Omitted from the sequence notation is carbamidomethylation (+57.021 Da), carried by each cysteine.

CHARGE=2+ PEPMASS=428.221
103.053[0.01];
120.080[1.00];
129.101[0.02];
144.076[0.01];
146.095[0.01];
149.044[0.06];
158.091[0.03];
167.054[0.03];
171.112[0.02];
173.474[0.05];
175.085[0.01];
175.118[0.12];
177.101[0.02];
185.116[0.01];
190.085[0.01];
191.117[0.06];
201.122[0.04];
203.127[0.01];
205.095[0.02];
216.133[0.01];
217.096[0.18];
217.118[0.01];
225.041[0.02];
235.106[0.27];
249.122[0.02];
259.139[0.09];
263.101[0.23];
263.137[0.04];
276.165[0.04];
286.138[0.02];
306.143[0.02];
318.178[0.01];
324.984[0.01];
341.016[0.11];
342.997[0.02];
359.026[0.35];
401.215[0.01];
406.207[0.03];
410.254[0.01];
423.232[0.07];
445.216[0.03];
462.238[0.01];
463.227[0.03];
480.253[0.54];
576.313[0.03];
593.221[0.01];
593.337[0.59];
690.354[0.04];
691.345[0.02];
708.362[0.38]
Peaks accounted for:
175.12: y1 +R
276.17: y2 +T
423.23: y3 +F
480.25: y4 +G
593.34: y5 +L
708.36: y6 +D
263.10: b2 +FD
158.09: y1-NH3
259.14: y2-NH3
406.21: y3-NH3
462.24: y4-H2O
463.23: y4-NH3
576.31: y5-NH3
690.35: y6-H2O
235.11: a2
171.11: internal-LG
177.10: internal-GF-CO
205.10: internal-GF
249.12: internal-FT
286.14: internal-DLG
306.14: internal-GFT
318.18: internal-LGF
120.08: F immonium
Rank 1: FDLGFTR
P(correct): 99%
Other contenders: -
PTMs: none
Backbone bonds with an ion: 6 of 6
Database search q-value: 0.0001
Species: Labeo rohita

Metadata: Organism of origin: Labeo rohita. Recorded for this sample: material: intestine tissue; treatment: vehicle (PBS injection); time: 48 hours post infection. The digestion used trypsin. Instrument used: Orbitrap Fusion. Fragmentation used: HCD.